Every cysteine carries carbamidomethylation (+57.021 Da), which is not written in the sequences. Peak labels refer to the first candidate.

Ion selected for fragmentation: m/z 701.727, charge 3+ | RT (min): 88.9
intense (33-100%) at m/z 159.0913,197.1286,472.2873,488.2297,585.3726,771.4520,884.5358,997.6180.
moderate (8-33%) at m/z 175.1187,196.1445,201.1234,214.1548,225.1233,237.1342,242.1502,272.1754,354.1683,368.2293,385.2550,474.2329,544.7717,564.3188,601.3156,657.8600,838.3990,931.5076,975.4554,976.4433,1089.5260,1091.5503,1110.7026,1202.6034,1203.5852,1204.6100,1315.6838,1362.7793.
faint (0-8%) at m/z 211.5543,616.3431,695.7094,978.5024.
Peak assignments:
y_1: 175.12
y_3: 385.26
y_4: 472.29
y_5: 585.37
y_6: 771.45
y_7: 884.54
y_8: 997.62
y_9: 1110.70
y_11: 1362.78
y_15++: 931.51
b_2: 242.15
y_3-NH3: 368.23
b_2-NH3: 225.12
b_3-NH3: 354.17
b_7-H2O: 838.40
b_8-H2O: 975.46
b_8-NH3: 976.44
b_8-H2O++: 488.23
b_9-NH3: 1089.53
b_9-H2O++: 544.77
b_10-NH3: 1202.60
b_10-H2O++: 601.32
b_11-NH3: 1315.68
b_11-H2O++: 657.86
a_2: 214.15
internal-LS: 201.12
imm W: 159.09
Likeliest peptide: QLEEQLDHLLLWLSPIR
Conf.: very strong
Formula: C97H155N25O27
Theoretical neutral mass: 2102.1524 Da
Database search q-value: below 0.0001
Protein: Dystrophin (Dmd, P11531)
Taxon: Mus musculus

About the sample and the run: The sample comes from Mus musculus. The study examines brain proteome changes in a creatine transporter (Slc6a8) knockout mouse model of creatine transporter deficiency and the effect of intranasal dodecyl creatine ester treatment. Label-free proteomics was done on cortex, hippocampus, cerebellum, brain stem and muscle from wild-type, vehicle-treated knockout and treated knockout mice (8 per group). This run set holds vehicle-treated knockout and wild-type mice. Cleaved with trypsin. Fragmentation: HCD; instrument: Q Exactive HF.